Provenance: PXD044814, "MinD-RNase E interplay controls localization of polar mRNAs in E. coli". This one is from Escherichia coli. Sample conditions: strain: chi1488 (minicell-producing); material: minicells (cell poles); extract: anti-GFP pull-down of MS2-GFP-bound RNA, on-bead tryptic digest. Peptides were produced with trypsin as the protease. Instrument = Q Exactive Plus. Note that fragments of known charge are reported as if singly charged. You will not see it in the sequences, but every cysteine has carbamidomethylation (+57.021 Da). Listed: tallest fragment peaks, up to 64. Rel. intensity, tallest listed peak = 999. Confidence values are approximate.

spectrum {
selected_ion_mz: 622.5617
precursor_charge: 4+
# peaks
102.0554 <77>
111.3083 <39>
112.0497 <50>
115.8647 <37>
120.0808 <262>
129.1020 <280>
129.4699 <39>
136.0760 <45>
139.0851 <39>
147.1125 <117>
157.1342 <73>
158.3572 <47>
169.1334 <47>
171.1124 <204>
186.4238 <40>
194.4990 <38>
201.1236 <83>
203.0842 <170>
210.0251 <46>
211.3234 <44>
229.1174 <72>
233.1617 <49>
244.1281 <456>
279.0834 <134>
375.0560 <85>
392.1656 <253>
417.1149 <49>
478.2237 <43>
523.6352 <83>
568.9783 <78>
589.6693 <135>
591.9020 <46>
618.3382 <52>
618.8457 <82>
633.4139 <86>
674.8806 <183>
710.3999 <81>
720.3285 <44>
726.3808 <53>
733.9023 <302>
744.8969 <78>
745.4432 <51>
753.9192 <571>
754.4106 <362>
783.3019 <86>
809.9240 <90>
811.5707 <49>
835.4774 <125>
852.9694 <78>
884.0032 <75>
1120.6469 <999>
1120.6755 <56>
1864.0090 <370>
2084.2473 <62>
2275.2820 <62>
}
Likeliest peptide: M[+15.9949]MLFDEPTSALDPELRHEVLK [55%]; alternatively MM[+15.9949]LFDEPTSALDPELRHEVLK [35%]
Species: Escherichia coli
Neutral mass: 2486.218 Da
Assignments (top candidate): 102.0554 imm E, 120.0808 imm F, 129.1020 y1-H2O, 147.1125 y1, 279.0834 b2, 392.1656 b3, 568.9783 y15³⁺, 618.3382 y10²⁺, 674.8806 y11²⁺, 710.3999 y12²⁺, 753.9192 y13²⁺, 783.3019 b6, 852.9694 y15²⁺, 1120.6469 y9